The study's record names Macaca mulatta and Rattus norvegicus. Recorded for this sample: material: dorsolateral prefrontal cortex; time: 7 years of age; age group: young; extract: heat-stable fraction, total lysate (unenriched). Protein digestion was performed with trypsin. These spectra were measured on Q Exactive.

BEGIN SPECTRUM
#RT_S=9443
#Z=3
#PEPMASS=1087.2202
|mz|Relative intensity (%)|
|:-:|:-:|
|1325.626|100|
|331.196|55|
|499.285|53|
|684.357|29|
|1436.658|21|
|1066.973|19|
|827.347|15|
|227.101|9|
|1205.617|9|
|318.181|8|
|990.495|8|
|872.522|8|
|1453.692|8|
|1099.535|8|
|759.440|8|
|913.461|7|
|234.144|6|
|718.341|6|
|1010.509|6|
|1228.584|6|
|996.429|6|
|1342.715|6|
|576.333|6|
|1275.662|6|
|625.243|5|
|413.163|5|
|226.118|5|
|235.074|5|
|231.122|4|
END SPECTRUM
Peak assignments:
234.144  y2
331.196  y3
499.285  y5
684.357  y7
913.461  y9
1099.535  y11
1228.584  y12
1325.626  y13
1453.692  y14
318.181  b3
759.440  b8
872.522  b9
1436.658  y14-NH3
718.341  y14-H2O^2
1342.715  b14-H2O
226.118  internal-QP
227.101  internal-PE
235.074  internal-M[Oxidation]S
413.163  internal-PEAD
Possible sequences:
#1 LFGLGASLLTQASTLM[Oxidation]SVQPEADTQGQPAPSK [fairly confident, 90%]
PTMs: oxidation on M16
Calculated mass: 3258.6442 Da
Share of listed intensity explained: 81%
Bonds covered: 12 of 31
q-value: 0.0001